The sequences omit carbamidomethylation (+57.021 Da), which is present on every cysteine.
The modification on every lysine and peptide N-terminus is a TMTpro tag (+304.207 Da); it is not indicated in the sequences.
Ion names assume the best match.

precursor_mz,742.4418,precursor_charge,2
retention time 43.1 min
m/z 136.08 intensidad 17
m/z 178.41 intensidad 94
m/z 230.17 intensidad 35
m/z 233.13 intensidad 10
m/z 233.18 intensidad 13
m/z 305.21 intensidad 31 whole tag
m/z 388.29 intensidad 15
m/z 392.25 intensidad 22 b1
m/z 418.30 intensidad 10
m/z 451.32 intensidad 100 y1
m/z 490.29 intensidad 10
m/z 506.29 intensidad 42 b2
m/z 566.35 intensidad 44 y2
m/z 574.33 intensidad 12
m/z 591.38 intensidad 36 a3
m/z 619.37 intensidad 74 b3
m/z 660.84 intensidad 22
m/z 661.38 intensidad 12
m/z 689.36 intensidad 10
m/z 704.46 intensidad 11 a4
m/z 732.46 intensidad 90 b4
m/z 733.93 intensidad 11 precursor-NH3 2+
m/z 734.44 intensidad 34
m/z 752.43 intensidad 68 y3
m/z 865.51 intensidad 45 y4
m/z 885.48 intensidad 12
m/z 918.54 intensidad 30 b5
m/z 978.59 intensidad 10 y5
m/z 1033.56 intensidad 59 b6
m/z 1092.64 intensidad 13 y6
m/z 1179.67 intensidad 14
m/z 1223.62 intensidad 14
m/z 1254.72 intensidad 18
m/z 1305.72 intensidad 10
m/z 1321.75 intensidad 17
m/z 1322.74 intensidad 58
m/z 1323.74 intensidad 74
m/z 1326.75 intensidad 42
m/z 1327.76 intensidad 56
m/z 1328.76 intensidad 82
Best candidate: SNILWDK, very high
PTMs: only the fixed ones | Molecular formula: C56[13C]14H112N12[15N]4O18 | Calculated monoisotopic mass: 1482.8692 Da | Precursor error: -0.1 ppm | Intensity explained: 50% | Bond coverage: 6 of 6 | Source protein: Occludin (OCLN, Q16625) | Stretches of unproven order: none

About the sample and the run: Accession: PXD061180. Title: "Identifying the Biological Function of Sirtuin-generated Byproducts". Species: Homo sapiens. The digestion used trypsin. Fragmentation was carried out by HCD, with Orbitrap Fusion Lumos as the instrument.